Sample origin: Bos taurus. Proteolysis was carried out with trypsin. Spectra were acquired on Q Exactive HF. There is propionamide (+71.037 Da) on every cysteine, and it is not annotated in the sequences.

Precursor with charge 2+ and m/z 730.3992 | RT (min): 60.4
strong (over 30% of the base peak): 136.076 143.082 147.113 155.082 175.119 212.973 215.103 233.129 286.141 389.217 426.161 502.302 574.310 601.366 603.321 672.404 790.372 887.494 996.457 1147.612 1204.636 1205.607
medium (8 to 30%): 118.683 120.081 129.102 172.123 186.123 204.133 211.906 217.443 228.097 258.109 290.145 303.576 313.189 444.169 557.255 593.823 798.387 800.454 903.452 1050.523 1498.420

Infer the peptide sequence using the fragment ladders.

Precursor (2+) at m/z 730.3992: neutral mass 1458.784 Da.

The y-ion series, read from the C-terminus, with a start of 19.018 (water plus a proton):
y1 175.119: +156.101 = R
y2 290.145: +115.026 = D
y3 389.217: +99.072 = V
y4 502.302: +113.085 = L/I
y5 601.366: +99.064 = V
y6 672.404: +71.038 = A
y7 800.454: +128.050 = Q
y8 887.494: +87.040 = S
y10 1147.612: +260.118 = possibly L/I + M(+15.99), or P + Y
y11 1204.636: +57.024 = G
The whole peptide (MH+) lies 255.16 above the last y ion, matching possibly R + V

b ions in order from the N-terminus, measured from a proton (1.007):
b2 143.082: +142.075 = a mass that would fit A + A
b4 313.189: +170.107 = possibly A + V, or G + L/I

Joining the ladders at b 143.082 and y 1204.636: 113.08 = L/I

That gives [142.075 Da]LG[260.118 Da]SQAVLVDR; these steps do not settle the rest. Each L may be isoleucine.

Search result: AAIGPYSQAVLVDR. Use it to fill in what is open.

142.075: AA, 142.074 by calculation
260.118: PY, 260.116 by calculation
Calculated mass 1458.783 Da; observed 1458.784 Da.

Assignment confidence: 99%
Assignments: 887.49 y8+, 1147.61 y10+, 1204.64 y11+, 574.31 y10++, 215.10 int VD, 672.40 y6+, 175.12 y1+, 155.08 int GP, 601.37 y5+, 502.30 y4+, 143.08 b2+, 136.08 imm. Y, 389.22 y3+, 800.45 y7+, 290.15 y2+, 313.19 b4+, 593.82 y11-H2O++